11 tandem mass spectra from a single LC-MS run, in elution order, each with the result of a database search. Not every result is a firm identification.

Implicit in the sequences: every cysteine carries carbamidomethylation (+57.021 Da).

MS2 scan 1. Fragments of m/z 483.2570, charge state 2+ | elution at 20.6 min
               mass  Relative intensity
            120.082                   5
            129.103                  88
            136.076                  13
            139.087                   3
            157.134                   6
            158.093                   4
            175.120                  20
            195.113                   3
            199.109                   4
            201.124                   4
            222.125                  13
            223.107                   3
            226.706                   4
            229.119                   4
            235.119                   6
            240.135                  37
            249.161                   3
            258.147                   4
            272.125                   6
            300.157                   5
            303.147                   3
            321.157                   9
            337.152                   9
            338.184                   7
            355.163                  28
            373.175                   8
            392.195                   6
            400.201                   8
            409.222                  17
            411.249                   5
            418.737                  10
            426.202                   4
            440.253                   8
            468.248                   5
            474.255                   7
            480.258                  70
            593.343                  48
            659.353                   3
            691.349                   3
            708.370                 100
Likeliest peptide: EKDIAAYR (99%)
Fragment annotation: y1 +R (175.120), y2 +Y (338.184), y3 +A (409.222), y4 +A (480.258), y5 +I (593.343), y6 +D (708.370), y7++ +K (418.737), b2 +EK (258.147), b3 +D (373.175), y1-NH3 (158.093), y2-NH3 (321.157), y3-NH3 (392.195), y6-NH3 (691.349), b2-H2O (240.135), b3-H2O (355.163), b4-H2O (468.248), b4-NH3++ (235.119), precursor-H2O++ (474.255), internal DI-CO (201.124), internal DI (229.119), internal DIA (300.157), immonium Y (136.076)

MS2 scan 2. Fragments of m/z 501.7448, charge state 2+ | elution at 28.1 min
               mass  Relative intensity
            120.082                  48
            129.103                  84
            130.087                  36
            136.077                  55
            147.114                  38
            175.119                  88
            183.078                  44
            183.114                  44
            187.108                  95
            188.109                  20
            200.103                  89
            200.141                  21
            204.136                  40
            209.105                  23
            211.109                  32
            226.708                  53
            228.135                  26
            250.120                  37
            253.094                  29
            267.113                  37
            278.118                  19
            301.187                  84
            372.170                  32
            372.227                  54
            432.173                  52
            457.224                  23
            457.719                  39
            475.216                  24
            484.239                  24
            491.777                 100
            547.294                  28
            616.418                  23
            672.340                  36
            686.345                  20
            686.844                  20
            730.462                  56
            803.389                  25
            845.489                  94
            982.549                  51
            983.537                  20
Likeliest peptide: AQMYHAPGK (99%)
Fragment annotation: y1 +K (147.114), y2 +G (204.136), y3 +P (301.187), y4 +A (372.227), y6 +YH (672.340), y7 +M (803.389), b2 +AQ (200.103), y1-H2O (129.103), y1-NH3 (130.087), y2-NH3 (187.108), y8-NH3++ (457.719), b2-NH3 (183.078), internal YHA (372.170), internal MYH (432.173), immonium Y (136.077), y2-NH3 iso1 (188.109)

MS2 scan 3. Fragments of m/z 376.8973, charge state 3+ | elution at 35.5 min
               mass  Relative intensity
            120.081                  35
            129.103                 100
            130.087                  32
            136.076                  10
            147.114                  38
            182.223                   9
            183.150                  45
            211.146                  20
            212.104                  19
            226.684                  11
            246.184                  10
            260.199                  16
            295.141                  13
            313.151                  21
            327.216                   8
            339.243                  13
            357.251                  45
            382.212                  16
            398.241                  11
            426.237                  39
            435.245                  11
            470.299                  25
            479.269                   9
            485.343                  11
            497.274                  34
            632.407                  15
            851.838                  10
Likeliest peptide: QT[Dehydrated]TLAFKPIK (45%) or QTT[Dehydrated]LAFKPIK (45%)
The fragments leave the site open.
Fragment annotation, taking the likeliest candidate: y1 +K (147.114), y2 +I (260.199), y3 +P (357.251), y4 +K (485.343), y5 +F (632.407), b2 +QT[Dehydrated] (212.104), b3 +T (313.151), b4 +L (426.237), b5 +A (497.274), b8++ +FKP (435.245), y1-H2O (129.103), y1-NH3 (130.087), y3-H2O (339.243), b3-H2O (295.141), b5-H2O (479.269), a4 (398.241), internal PI-CO (183.150), internal PI (211.146), immonium F (120.081)

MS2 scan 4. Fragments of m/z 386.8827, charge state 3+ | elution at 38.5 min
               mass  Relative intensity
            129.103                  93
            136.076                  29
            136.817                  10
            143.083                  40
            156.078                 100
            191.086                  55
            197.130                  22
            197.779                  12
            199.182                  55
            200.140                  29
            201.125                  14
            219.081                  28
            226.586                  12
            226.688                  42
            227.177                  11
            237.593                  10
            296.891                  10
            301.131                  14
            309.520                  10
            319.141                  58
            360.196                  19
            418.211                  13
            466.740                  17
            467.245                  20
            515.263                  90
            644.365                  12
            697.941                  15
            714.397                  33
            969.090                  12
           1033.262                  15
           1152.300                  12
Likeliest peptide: LLSMAKPVYH (99%)
Fragment annotation: y1 +H (156.078), y2 +Y (319.141), y3 +V (418.211), y4 +P (515.263), y6 +AK (714.397), y8++ +SM (466.740), b2 +LL (227.177), y2-H2O (301.131), a2 (199.182), internal SM-CO (191.086), internal PV (197.130), internal AK (200.140), internal LS (201.125), internal SM (219.081), internal PVY (360.196), immonium Y (136.076)

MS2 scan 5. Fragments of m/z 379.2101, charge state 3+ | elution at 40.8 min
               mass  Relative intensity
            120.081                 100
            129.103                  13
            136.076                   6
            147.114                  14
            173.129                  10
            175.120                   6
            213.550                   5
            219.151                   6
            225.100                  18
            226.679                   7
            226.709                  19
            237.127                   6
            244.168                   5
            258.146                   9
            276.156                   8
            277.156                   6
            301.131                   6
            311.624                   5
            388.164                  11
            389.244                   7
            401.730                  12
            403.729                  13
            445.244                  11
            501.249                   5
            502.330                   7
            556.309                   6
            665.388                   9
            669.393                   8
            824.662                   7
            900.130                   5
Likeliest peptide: FVSHYLLEK (99%)
Fragment annotation: y1 +K (147.114), y2 +E (276.156), y3 +L (389.244), y4 +L (502.330), y5 +Y (665.388), y6++ +H (401.730), y7++ +S (445.244), y1-H2O (129.103), y2-H2O (258.146), a2 (219.151), internal SH (225.100), internal YL (277.156), internal HY (301.131), internal SHY (388.164), internal SHYL (501.249), immonium F (120.081), immonium Y (136.076)

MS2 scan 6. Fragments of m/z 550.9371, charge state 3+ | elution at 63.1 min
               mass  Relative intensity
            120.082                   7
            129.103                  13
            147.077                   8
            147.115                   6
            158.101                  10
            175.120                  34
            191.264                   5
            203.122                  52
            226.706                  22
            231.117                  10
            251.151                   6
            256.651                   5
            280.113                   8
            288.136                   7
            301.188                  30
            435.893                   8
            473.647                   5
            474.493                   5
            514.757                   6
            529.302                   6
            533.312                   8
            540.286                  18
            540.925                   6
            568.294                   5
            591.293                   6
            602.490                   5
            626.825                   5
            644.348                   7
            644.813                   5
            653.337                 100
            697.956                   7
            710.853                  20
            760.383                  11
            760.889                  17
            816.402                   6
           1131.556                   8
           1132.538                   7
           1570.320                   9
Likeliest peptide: MVDPEKPQLGMIDR + a sodium ion in place of a proton (+21.982 Da) (site open) (40%) or something else (60%)
Fragment annotation: y1 +R (175.120), y5 (591.293), y9++ (529.302), y11++ +PE[Cation:Na] (653.337), y11+++ (435.893), y12++ +D (710.853), y13++ +V (760.383), b2 +MV (231.117), y11-NH3++ (644.813), a2 (203.122), y13++ iso1 (760.889)

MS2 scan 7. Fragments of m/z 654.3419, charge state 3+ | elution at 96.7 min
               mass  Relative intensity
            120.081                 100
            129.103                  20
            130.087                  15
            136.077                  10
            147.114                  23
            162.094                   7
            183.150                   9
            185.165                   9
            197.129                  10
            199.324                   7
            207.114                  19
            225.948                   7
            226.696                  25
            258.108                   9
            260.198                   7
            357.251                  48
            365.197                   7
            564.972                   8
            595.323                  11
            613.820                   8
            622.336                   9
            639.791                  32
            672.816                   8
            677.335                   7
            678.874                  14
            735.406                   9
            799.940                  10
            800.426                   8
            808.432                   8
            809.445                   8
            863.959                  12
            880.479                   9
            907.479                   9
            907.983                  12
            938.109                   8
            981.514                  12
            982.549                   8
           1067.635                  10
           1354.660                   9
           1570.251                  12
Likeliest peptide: FSQELLSNGELNHLPLK, carrying a sodium ion in place of a proton (+21.982 Da) at an undetermined site (90%)
Fragment annotation: y1 +K (147.114), y2 +L (260.198), y3 +P (357.251), y11++ (622.336), y12++ +L (678.874), y13++ +L (735.406), y14++ +E (799.940), y15++ +Q (863.959), y16++ +S (907.479), b12 (1354.660), y1-H2O (129.103), y1-NH3 (130.087), y11-NH3++ (613.820), a2 (207.114), internal QE (258.108), internal LNH (365.197), immonium F (120.081), y16++ iso1 (907.983)

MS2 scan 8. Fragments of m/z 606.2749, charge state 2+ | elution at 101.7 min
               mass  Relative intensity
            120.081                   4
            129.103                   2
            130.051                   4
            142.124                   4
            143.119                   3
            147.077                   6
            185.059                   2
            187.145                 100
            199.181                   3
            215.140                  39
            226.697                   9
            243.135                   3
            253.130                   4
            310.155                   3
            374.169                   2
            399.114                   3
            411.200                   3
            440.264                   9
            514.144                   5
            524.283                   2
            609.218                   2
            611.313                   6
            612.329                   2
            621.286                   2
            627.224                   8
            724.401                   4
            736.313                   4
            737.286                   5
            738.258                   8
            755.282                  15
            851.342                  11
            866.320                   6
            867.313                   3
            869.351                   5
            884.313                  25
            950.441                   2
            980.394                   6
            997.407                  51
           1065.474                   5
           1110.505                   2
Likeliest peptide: TLLEQLDDDQ with a sodium ion in place of a proton (+21.982 Da) (unlocalised) (90%)
Fragment annotation: y1 +Q (147.077), y3 +D[Cation:Na]D (399.114), y4 +D (514.144), y5 +L (627.224), y6 +Q (755.282), y7 +E (884.313), y8 +L (997.407), y9 +L (1110.505), b2 +TL (215.140), b8 (950.441), b9 +D (1065.474), y1-NH3 (130.051), y5-H2O (609.218), y6-H2O (737.286), y6-NH3 (738.258), y7-H2O (866.320), y7-NH3 (867.313), y8-NH3 (980.394), a2 (187.145), internal LE (243.135)

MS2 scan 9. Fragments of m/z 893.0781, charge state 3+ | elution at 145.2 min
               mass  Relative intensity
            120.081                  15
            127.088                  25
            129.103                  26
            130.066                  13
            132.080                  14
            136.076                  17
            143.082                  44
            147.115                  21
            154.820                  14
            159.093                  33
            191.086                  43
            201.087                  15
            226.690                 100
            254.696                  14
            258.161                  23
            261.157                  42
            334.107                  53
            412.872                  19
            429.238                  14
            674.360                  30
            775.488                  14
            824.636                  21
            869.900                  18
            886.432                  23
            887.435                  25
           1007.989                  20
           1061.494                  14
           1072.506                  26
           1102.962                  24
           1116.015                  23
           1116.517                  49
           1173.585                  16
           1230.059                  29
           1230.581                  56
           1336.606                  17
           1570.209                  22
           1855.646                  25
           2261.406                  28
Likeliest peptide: SMDLSEYIIRGDDEEWNEVLNK, carrying a sodium ion in place of a proton (+21.982 Da) at an undetermined site (40%) or something else (60%)
Fragment annotation: y1 +K (147.115), y2 +N (261.157), y14++ (869.900), y16++ +YI (1007.989), y17++ +E (1072.506), y18++ +S (1116.015), y20++ +DL (1230.059), b3 +SMD (334.107), b18++ (1102.962), y1-H2O (129.103), a2 (191.086), immonium Y (136.076), immonium W (159.093), y18++ iso1 (1116.517)

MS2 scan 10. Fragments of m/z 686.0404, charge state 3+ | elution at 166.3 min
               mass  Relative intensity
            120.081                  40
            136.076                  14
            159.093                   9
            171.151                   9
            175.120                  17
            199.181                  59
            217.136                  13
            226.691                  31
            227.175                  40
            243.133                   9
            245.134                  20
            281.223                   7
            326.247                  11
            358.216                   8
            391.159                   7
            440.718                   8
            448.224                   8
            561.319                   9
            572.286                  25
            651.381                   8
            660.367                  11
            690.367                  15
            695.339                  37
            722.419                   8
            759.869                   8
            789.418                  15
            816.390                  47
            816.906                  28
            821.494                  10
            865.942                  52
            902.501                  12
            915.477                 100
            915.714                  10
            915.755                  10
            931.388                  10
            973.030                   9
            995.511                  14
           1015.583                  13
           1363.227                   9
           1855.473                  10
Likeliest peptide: ILVVIEPLLIDEDYYAR with a sodium ion in place of a proton (+21.982 Da) (unlocalised) (40%) or something else (60%)
Fragment annotation: y1 +R (175.120), y4 +YYA (572.286), y11++ (695.339), y12++ +E (759.869), y13++ +I (816.390), y14++ +V (865.942), y15++ +V (915.477), b2 +IL (227.175), b3 +V (326.247), a2 (199.181), internal IE (243.133), immonium Y (136.076)

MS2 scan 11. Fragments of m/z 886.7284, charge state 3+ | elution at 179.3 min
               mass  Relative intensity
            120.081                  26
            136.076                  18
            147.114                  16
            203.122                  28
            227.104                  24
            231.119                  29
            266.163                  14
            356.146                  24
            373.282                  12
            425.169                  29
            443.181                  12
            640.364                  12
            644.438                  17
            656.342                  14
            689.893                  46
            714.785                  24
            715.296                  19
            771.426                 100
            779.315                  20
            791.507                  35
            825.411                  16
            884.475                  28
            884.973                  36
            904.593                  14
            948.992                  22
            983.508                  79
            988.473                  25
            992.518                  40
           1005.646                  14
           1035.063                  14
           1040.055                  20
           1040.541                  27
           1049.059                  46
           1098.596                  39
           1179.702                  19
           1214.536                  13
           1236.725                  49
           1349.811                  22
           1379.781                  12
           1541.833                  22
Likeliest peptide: MVMISLEGEDGLDEIYSFSESLR with a potassium ion in place of a proton (+37.956 Da); the site is not settled (40%) or something else (60%)
Fragment annotation: y7 (825.411), y8 +Y (988.473), y21++ (1214.536), b2 +MV (231.119), a2 (203.122), immonium F (120.081), immonium Y (136.076)

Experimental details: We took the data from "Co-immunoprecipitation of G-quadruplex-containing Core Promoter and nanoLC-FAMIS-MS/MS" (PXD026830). Sample species: Homo sapiens. Biotinylated G4-containing core promoter DNA on streptavidin beads incubated with HEK293T nuclear extract ± TMPyP4; on-bead two-step trypsin digestion in urea, C18 StageTip desalting; EASY-nLC Hypersil GOLD C18, 3 h gradient, Orbitrap Exploris 480 with FAIMS Pro. Recorded for this sample: strain: HEK293T; material: nuclear extract; extract: pull-down with biotinylated G4-containing core promoter DNA; treatment: vehicle (DMSO). Digest: trypsin. Fragmentation by HCD; spectra measured on Orbitrap Exploris 480.